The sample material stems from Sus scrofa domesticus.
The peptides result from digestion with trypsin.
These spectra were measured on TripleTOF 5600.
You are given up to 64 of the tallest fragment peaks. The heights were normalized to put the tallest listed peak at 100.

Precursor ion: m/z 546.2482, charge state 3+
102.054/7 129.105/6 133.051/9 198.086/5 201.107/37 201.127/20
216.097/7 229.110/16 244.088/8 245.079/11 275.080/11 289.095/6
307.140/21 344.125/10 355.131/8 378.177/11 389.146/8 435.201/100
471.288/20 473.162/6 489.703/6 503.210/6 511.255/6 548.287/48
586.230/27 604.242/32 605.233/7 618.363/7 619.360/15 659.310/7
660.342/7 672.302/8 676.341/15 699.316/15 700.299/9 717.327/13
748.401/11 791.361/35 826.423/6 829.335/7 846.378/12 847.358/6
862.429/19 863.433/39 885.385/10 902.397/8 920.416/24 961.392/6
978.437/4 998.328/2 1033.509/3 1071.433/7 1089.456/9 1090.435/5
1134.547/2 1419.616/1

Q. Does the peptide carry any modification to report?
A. Yes, namely carbamidomethylation on C3 and carbamidomethylation on C13.

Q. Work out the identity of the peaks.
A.
ion	m/z
immonium E	102.054
int(NT-18)	198.086
a2	201.127
int(NT)	216.097
int(ED)	245.079
int(C(cam)N)	275.080
int(GAC(cam))	289.095
y2	307.140
y3	378.177
b3	389.146
y4	435.201
y5	548.287
b5-18	586.230
b5	604.242
y6-17	659.310
y6	676.341
b6-18	699.316
b6-17	700.299
b6	717.327
y7	791.361
b7-17	829.335
b7	846.378
y8-18	902.397
y8	920.416
b8	961.392
y9	1033.509
b9-18	1071.433
b9	1089.456
y10	1134.547

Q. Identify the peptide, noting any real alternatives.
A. {"DLC(cam)NTLEDQLGAC(cam)K": "99%"}

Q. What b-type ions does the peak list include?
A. b3, b5, b6, b7, b8 and b9.